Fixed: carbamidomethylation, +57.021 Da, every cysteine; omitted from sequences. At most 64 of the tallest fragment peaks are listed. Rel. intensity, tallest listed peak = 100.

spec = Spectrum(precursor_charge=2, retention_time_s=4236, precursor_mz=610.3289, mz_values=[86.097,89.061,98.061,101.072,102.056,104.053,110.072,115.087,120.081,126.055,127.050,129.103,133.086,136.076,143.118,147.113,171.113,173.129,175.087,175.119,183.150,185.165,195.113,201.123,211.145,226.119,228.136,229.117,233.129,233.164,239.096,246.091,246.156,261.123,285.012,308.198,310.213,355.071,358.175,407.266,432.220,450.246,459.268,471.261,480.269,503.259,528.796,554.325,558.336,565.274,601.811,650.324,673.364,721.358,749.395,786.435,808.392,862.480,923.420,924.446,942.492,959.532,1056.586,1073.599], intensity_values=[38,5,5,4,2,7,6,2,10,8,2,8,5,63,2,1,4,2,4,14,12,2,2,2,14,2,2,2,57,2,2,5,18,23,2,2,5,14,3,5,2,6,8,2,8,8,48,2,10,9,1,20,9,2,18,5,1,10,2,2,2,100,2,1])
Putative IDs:
1. YPPLVFAGEAR, 0.99
Molecular formula: C58H86N14O15
Calculated monoisotopic mass: 1218.6397 Da
Precursor mass error: +2.9 ppm
Backbone bonds with an ion: 9 of 10
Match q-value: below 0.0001
Species: Paracoccus denitrificans
Precursor neutral mass: 1218.643 Da
Stretches of unproven order: G8-E9
Assignments:
86.097 → immonium L/I
102.056 → immonium E
120.081 → immonium F
136.076 → immonium Y
175.119 → y1
183.150 → internal PL-CO
195.113 → internal PP
211.145 → internal PL
233.129 → a2
246.156 → y2
261.123 → b2
308.198 → internal PPL
310.213 → internal PLV
358.175 → b3
407.266 → internal PPLV
432.220 → y4
471.261 → b4
480.269 → y9++
503.259 → y5
528.796 → y10++
601.811 → precursor-NH3++
650.324 → y6
749.395 → y7
862.480 → y8
959.532 → y9
1056.586 → y10
Looks chimeric with: MNIDASSSTDSGVDFGAR [z=3] - b2 246.091, y4 450.246, y5 565.274, y7 721.358, y8 808.392, y9 923.420

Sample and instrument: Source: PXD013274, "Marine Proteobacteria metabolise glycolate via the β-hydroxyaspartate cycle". Taxonomy: Paracoccus denitrificans PD1222. Recorded for this sample: strain: PD1222; material: cells; time: mid-exponential phase; extract: SDS lysate, tryptic peptides (SP3). Proteins were digested with trypsin. Instrument of acquisition: Q Exactive.